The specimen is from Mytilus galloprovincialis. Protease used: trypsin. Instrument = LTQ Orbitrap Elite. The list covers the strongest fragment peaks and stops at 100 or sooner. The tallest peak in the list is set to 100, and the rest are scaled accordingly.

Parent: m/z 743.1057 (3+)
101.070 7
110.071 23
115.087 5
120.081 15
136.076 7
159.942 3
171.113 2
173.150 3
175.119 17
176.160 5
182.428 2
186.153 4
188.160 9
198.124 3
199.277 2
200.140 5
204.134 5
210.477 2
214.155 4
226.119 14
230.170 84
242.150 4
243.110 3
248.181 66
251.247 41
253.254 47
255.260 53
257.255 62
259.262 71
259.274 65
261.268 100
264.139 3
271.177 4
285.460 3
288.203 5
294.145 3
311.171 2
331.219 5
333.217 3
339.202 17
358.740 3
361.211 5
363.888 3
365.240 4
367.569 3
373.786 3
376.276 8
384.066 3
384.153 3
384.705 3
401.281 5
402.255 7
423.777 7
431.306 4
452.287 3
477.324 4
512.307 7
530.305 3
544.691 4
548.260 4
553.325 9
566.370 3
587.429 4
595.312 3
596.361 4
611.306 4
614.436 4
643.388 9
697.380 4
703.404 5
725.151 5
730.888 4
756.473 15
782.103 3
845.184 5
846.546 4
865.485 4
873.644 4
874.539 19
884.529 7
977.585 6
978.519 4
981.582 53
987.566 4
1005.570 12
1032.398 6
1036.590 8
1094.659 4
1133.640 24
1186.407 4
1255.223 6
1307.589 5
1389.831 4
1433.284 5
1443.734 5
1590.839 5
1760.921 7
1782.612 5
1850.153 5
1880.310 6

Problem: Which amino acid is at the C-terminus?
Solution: Arginine, R.

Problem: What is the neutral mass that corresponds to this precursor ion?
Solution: (m/z − 1.00728) × 3 = 2226.295 Da.

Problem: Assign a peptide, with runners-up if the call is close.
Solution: [TMT6plex]-K[TMT6plex]ESAMQLPQILQNLR, 99%

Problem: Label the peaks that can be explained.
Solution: immonium Q = 101.070 | y1 = 175.119 | intact tag = 230.170 | y2-NH3 = 271.177 | y2 = 288.203 | b2^2 = 358.740 | b3^2 = 402.255 | y4 = 530.305 | b1 = 587.429 | y5 = 643.388 | y6 = 756.473 | a4 = 846.546 | b4 = 874.539 | y7 = 884.529 | y8 = 981.582 | b5-H2O = 987.566 | y9 = 1094.659 | b6 = 1133.640

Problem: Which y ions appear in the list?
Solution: y1, y2, y4, y5, y6, y7, y8 and y9.